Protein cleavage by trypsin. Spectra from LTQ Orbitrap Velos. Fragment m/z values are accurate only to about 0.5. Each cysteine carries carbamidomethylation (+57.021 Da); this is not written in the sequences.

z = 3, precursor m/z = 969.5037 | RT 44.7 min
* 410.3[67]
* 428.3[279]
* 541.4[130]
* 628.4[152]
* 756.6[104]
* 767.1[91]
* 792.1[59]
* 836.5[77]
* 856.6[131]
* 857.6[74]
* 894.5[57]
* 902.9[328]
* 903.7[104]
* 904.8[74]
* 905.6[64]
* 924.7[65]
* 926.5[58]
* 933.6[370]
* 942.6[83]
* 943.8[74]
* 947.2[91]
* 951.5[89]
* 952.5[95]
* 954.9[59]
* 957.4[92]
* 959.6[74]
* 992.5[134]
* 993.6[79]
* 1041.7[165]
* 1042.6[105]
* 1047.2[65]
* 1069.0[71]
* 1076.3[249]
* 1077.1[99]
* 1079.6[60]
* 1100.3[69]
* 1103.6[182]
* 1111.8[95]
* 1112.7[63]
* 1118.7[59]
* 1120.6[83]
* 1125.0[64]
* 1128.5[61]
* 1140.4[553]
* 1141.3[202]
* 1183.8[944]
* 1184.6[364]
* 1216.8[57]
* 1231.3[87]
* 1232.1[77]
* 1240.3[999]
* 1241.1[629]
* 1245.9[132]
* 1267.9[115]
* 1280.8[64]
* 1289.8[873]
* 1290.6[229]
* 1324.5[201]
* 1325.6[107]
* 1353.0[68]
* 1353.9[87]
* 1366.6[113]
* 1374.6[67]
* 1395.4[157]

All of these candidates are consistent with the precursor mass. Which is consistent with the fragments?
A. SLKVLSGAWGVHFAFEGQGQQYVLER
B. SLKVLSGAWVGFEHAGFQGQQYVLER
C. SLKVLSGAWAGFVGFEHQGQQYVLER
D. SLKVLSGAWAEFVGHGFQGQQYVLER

Candidate B.

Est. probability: 99%
Matched peaks: y22^2 1240.3, y21^2 1183.8, y23^2 1289.8, y20^2 1140.4, y16^2 933.6, y24^3 902.9, b4 428.3, y18^2 1076.3, y11 1324.5, y9-17 1103.6, b10 1041.7, b6 628.4, y8 992.5, b23^2 or b12 1245.9, b5 541.4, y10 1267.9, b25^2 1366.6, y11 13C 1325.6, b10 13C 1042.6, b8 or b14^2 756.6, y19^2 1111.8, y13^2 767.1, y24^2 1353.9, y22-18^2 1231.3, b9 942.6, y9 1120.6, y8 13C 993.6, b4-18 410.3, b13 1374.6, y23-18^2 1280.8